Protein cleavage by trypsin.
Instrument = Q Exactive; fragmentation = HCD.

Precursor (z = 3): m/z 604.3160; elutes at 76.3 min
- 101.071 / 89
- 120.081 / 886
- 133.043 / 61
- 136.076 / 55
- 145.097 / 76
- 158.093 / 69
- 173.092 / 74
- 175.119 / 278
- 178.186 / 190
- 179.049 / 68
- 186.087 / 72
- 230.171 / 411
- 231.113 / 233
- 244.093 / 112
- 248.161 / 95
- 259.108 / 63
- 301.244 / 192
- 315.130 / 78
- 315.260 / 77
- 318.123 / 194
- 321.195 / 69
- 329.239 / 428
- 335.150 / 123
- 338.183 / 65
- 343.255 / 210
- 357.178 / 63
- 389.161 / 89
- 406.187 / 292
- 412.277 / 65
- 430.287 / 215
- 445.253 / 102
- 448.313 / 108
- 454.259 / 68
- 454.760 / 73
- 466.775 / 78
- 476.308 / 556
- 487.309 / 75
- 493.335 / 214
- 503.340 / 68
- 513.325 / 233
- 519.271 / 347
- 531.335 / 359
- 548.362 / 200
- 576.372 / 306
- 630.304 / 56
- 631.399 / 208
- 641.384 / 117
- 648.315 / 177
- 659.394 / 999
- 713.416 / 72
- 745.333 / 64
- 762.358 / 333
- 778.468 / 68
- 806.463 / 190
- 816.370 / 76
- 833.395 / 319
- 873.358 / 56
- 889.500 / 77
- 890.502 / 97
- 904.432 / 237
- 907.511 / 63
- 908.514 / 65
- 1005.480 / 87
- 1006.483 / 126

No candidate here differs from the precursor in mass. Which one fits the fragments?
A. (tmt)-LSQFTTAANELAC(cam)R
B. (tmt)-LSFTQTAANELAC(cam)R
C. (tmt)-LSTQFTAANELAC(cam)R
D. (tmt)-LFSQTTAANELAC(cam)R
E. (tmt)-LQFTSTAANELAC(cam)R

C: (tmt)-LSTQFTAANELAC(cam)R. Matched fragment ions of the b and y series: 13 for A, 13 for B, 15 for C, 12 for D and 12 for E.

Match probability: 99%
Ion assignments:
- y1, 175.119
- y2, 335.150
- y3, 406.187
- y4, 519.271
- y5, 648.315
- y6, 762.358
- y7, 833.395
- y8, 904.432
- y9, 1005.480
- b1, 343.255
- b2, 430.287
- b3, 531.335
- b4, 659.394
- b5, 806.463
- b6, 907.511
- y1-NH3, 158.093
- y2-NH3, 318.123
- y3-NH3, 389.161
- y5-H2O, 630.304
- y6-NH3, 745.333
- y7-NH3, 816.370
- b2-H2O, 412.277
- b3-H2O, 513.325
- b4-H2O, 641.384
- b6-H2O, 889.500
- a1, 315.260
- a3, 503.340
- a4, 631.399
- a5, 778.468
- TA-CO internal, 145.097
- TA internal, 173.092
- AN internal, 186.087
- NE internal, 244.093
- ANE internal, 315.130
- NEL internal, 357.178
- Imm-Q, 101.071
- Imm-F, 120.081
- Imm-C(cam), 133.043
- tag ion, 230.171
- b6 M+1, 908.514